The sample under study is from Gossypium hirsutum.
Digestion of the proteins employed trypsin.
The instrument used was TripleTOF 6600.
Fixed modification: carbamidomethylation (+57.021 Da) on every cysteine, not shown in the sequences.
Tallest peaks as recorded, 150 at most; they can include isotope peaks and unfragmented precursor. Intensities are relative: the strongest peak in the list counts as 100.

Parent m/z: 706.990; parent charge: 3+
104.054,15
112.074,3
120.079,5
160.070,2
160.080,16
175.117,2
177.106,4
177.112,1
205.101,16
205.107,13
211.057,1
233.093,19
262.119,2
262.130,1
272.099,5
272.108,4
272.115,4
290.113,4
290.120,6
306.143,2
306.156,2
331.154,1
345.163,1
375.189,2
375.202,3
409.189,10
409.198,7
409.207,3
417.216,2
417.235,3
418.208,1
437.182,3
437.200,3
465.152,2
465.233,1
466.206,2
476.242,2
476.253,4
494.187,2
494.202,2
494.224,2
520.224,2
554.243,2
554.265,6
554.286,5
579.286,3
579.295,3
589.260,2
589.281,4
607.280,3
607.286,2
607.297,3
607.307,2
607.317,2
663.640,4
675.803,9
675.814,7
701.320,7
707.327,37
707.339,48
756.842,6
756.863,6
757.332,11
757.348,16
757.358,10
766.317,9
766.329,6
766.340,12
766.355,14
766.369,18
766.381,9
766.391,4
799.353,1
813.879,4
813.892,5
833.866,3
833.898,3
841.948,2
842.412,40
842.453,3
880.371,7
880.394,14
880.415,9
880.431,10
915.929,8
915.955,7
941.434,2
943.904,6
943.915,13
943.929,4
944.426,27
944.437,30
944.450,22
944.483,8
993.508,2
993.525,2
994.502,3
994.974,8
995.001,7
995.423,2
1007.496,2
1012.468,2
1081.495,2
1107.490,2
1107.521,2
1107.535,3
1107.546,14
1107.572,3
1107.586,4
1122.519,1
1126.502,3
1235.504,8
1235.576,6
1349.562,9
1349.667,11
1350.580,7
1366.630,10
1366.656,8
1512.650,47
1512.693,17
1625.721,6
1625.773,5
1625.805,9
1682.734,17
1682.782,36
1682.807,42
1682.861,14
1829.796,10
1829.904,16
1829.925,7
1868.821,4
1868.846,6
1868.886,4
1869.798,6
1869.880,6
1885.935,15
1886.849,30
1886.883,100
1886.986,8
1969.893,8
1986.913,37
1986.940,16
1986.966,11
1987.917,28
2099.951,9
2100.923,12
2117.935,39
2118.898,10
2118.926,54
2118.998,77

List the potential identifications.
MTGFGLYNQNINPDHNQR
Confidence in the match: 90%
Close rivals: none in contention

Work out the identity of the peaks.
y1 = 175.12; y3 = 417.22; y4 = 554.29; y6 = 766.36; y7 = 880.39; y9 = 1107.54; y9^2 = 554.27; y10 = 1235.58; y12 = 1512.69; y12^2 = 756.84; y13 = 1625.77; y14 = 1682.81; y15 = 1829.90; y16 = 1886.88; y16^2 = 943.93; b2 = 233.09; b3 = 290.12; b4 = 437.18; b5 = 494.20; b6 = 607.30; b9 = 1012.47; b10 = 1126.50; y16-H2O = 1868.89; y16-NH3 = 1869.88; y17-H2O = 1969.89; b3-H2O = 272.11; b6-H2O = 589.28; b9-NH3 = 995.42; a2 = 205.10; a3 = 262.12; a4 = 409.19; a6 = 579.30; precursor-NH3^3 = 701.32; TGF internal = 306.14; GFGL internal = 375.20; imm M = 104.05; imm F = 120.08

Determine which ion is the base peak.
The ion observed at m/z 1886.883 is y16. It represents the last 16 residues (GFGLYNQNINPDHNQR), charge 1+.

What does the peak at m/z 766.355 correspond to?
The ion y6 gives the peak at m/z 766.355; it corresponds to the last 6 residues (PDHNQR), charge 1+.